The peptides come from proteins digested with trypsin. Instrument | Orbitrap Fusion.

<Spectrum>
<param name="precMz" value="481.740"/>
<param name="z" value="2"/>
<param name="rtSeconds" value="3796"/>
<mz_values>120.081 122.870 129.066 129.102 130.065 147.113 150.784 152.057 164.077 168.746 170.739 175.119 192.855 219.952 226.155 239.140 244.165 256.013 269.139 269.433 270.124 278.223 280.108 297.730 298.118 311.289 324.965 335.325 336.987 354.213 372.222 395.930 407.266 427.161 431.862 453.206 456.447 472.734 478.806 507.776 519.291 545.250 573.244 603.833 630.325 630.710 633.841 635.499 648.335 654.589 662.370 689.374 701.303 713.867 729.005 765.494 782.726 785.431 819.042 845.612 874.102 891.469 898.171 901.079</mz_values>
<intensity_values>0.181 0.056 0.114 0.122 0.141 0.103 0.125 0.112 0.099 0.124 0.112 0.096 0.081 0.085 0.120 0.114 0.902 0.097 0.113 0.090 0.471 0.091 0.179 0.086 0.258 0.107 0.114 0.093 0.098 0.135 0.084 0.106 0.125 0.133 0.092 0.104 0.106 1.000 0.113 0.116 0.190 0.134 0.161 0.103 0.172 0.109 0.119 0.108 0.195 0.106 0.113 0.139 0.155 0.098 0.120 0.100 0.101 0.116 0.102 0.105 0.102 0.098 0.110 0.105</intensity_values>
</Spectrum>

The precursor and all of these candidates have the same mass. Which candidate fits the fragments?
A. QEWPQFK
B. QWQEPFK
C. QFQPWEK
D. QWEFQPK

Which one? D, QWEFQPK. Matched b and y ions per candidate: 2 for A, 2 for B, 1 for C and 5 for D.

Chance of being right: 99%
Explained peaks: 472.734 parent-H2O++, 244.165 y2, 298.118 b2-NH3, 648.335 y5, 519.291 y4, 120.081 Imm-F, 630.325 y5-H2O, 573.244 b4-H2O, 701.303 b5-H2O, 354.213 y3-H2O, 427.161 b3-NH3, 129.102 y1-H2O, 226.155 y2-H2O, 147.113 y1, 372.222 y3